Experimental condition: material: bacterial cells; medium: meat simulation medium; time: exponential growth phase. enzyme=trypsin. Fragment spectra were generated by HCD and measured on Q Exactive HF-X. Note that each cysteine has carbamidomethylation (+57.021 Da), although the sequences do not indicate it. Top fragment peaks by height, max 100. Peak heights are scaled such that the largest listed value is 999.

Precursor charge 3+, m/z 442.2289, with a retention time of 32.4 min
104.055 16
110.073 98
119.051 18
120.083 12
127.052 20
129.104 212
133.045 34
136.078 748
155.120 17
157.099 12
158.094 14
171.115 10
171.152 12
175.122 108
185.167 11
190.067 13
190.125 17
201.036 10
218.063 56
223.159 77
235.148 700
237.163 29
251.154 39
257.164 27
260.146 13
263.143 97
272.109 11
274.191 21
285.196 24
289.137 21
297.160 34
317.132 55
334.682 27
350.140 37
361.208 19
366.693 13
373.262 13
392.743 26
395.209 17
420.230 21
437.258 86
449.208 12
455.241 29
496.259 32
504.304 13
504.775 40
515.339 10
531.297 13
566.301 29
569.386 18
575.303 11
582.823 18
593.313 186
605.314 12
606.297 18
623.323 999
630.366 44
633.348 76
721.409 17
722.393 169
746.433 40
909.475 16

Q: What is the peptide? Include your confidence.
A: {"CGVVGMKPTYGR": "very high"}

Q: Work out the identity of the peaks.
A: 104.055 -> Imm-M, 133.045 -> a1+, 136.078 -> Imm-Y, 158.094 -> y1-NH3+, 175.122 -> y1+, 190.067 -> a2+, 218.063 -> b2+, 289.137 -> a3+, 297.160 -> y5++, 317.132 -> b3+, 361.208 -> y6++, 395.209 -> y3+, 455.241 -> y8++, 496.259 -> y4+, 504.775 -> y9++, 575.303 -> y5-H2O+, 582.823 -> y11++, 593.313 -> y5+, 721.409 -> y6+, 909.475 -> y8+

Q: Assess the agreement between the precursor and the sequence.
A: Since the calculated m/z is 442.2215, the error works out to +16.7 ppm.

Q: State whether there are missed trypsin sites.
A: No.

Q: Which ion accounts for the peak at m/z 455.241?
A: That's y8++ at m/z 455.241, in other words the last 8 residues (GMKPTYGR), charge 2+.